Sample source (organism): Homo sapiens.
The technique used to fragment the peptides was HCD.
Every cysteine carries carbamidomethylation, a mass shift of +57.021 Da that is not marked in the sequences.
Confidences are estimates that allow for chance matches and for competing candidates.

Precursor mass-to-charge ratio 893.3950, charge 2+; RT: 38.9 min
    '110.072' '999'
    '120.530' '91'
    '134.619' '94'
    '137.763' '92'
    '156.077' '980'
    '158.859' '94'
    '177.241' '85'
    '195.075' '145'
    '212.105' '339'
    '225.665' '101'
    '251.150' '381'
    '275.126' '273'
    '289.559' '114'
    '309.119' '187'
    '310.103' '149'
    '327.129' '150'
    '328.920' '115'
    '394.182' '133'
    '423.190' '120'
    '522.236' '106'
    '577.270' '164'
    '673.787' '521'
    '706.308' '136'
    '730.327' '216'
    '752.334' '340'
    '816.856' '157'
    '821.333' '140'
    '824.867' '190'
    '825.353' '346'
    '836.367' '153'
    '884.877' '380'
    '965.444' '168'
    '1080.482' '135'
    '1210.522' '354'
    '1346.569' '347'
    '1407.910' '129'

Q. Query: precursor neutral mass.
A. Neutral mass: 1784.775 Da; formula: (m/z − 1.00728) × 2.

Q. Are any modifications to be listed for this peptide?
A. None to report.

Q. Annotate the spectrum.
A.
156.08: y1 +H
394.18: y3 +TH
522.24: y4 +Q
752.33: y6 +TE
965.44: y8 +NV
1080.48: y9 +D
1346.57: y11 +HE
673.79: y11^2+
730.33: y12^2+ +L
836.37: y14^2+ +PD
212.11: b2 +NP
327.13: b3 +D
577.27: b5 +LH
706.31: b6 +E
821.33: b7 +D
275.13: y2-H2O
195.08: b2-NH3
309.12: b3-H2O
310.10: b3-NH3
423.19: b4-NH3
884.88: parent-NH3^2+
251.15: internal LH
110.07: Imm-H

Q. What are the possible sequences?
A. NPDLHEDNVTEQTHH (0.99)

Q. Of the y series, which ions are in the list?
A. y1, y3, y4, y6, y8, y9, y11, y12 and y14.

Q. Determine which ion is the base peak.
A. m/z 110.072 is due to Imm-H, that is, the immonium ion of histidine.

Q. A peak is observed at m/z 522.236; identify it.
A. Peak at m/z 522.236, assigned y4: the last 4 residues (QTHH), charge 1+.